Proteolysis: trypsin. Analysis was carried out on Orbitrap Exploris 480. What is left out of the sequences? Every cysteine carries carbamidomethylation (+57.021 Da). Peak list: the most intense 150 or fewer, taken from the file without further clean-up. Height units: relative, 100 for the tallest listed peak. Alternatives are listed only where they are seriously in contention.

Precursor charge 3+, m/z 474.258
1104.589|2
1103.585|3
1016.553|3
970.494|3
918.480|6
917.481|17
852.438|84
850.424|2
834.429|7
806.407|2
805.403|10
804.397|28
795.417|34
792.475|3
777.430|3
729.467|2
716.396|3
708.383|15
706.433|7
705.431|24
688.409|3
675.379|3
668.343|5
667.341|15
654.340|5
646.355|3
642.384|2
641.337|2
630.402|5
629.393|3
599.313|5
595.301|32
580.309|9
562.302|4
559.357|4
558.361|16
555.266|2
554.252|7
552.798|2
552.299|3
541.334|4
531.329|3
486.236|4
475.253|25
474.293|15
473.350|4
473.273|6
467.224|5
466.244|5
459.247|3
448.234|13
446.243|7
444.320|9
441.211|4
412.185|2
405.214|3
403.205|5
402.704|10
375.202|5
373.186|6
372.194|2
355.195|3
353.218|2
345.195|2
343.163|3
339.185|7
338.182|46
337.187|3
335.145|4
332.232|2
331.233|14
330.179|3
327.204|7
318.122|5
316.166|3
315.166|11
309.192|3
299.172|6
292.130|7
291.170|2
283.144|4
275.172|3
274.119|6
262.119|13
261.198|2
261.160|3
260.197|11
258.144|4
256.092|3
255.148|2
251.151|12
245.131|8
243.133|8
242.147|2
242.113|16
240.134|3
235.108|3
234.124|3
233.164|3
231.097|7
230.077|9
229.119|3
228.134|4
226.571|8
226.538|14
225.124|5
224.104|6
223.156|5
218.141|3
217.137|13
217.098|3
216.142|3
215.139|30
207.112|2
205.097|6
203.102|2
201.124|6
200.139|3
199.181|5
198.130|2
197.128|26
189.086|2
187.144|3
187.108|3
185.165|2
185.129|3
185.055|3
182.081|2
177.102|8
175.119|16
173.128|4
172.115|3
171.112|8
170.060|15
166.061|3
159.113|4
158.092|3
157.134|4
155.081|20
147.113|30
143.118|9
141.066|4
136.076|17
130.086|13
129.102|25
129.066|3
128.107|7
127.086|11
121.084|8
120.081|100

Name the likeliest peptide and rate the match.
1. LGFSVIHLTDYR (0.99)

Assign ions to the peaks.
imm(F) 120.081, y2+ 338.182, y6+ 804.397, imm(Y) 136.076, y7+ 917.481, y1+ 175.119, y5+ 667.341, y6+ isotope 805.403, y6++ 402.704, a2+ 143.118, imm(F) isotope 121.084, b2+ 171.112, int(GFS) 292.130, y2+ isotope 339.185, y4+ 554.252, y7+ isotope 918.480, int(GFS-H2O) 274.119, int(HLTD) 467.224, y5+ isotope 668.343, y6++ isotope 403.205, y11++ 654.340, y7++ 459.247, y9++ 552.299, y9+ 1103.585, y1-NH3+ 158.092, y8+ 1016.553, b4+ 405.214, b2+ isotope 172.115, y9+ isotope 1104.589, y6+ 2nd isotope 806.407, y9++ isotope 552.798
Looks chimeric with: ELFNIAIK, 2+, precursor 474.28. Ions: y1+ 147.113, b2+ 243.133, y2+ 260.197, y3+ 331.233, y4+ 444.320, y5+ 558.361, y6+ 705.431